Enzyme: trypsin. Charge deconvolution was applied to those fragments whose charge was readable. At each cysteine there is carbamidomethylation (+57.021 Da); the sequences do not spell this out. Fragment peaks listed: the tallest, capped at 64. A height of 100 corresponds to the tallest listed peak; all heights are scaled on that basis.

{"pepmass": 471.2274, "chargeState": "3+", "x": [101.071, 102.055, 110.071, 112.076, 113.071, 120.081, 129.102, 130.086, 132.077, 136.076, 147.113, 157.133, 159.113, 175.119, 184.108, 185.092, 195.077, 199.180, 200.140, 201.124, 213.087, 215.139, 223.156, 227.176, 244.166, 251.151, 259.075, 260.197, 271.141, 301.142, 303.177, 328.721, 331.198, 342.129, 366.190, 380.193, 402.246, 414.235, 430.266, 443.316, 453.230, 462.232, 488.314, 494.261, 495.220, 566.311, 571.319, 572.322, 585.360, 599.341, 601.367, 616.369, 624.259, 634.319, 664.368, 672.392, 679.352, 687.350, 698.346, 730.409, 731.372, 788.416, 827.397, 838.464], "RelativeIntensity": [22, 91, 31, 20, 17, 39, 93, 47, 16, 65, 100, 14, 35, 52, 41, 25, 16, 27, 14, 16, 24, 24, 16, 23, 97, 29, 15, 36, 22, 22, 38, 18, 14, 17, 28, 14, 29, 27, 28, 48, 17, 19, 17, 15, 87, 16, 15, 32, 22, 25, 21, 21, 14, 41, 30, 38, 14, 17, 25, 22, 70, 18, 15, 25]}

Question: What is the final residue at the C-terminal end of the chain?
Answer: Lysine [K].

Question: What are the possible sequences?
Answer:
  HIEDEGDQEVLK | 0.99

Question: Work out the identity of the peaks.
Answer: {"y_1+": 147.113, "y_2+": 260.197, "y_5+": 616.369, "y_7+": 788.416, "b_2+": 251.151, "b_3+": 380.193, "b_4+": 495.220, "b_5+": 624.259, "y_1-H2O+": 129.102, "y_1-NH3+": 130.086, "y_5-NH3+": 599.341, "a_2+": 223.156, "Imm-Q": 101.071, "Imm-E": 102.055, "Imm-H": 110.071}

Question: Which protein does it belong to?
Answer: Golgin candidate 4 (LOC104245224, A0A1U7YJV3, Nicotiana sylvestris), residues 440 to 451 (other genes whose proteins hold it: 1).

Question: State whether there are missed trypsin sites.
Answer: Count: 0.

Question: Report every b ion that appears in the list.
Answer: b2, b3, b4 and b5.

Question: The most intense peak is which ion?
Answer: Identity of m/z 147.113: y_1+ - the last residue (K), charge 1+.